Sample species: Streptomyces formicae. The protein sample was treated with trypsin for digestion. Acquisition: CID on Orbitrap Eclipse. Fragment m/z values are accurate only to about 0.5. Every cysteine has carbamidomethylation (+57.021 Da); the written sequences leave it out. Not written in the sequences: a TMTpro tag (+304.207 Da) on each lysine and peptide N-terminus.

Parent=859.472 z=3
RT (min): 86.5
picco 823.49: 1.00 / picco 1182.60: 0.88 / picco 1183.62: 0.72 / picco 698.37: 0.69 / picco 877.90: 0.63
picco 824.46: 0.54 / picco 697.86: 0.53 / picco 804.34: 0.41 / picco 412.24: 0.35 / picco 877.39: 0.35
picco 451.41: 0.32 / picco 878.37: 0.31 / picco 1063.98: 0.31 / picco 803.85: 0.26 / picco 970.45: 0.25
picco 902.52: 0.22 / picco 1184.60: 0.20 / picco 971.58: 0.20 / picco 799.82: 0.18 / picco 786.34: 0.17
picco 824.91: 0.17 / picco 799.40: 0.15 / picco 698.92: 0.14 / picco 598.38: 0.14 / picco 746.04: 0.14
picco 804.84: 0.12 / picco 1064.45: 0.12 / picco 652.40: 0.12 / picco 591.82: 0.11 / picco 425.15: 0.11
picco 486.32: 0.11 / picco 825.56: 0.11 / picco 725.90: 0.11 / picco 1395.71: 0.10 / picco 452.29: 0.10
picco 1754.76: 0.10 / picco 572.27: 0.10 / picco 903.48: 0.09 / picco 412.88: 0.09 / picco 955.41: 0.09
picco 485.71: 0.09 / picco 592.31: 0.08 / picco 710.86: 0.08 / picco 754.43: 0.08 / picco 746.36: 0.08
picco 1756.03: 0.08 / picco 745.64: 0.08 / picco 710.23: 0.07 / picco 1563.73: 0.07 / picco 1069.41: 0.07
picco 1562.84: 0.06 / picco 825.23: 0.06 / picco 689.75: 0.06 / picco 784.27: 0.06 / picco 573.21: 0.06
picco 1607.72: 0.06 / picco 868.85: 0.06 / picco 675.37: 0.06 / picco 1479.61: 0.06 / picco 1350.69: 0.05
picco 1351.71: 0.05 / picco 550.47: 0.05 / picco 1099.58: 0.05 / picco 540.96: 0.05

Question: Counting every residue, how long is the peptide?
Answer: It has 17 residues.

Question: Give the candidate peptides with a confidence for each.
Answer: FTVTSDNLPAQQFPQFK (firm, 99%)

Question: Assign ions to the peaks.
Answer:
  412.24 y4 2+
  451.41 y1
  485.71 y5 2+
  591.82 b8 2+
  598.38 y2
  652.40 b3
  698.37 y9 2+
  754.43 y10 2+
  804.34 b12 2+
  823.49 y4
  824.46 y4 iso1
  877.90 b13 2+
  955.41 b6
  970.45 y5
  971.58 y5 iso1
  1063.98 b16 2+
  1069.41 b7
  1182.60 b8
  1183.62 b8 iso1
  1350.69 b10
  1351.71 b10 iso1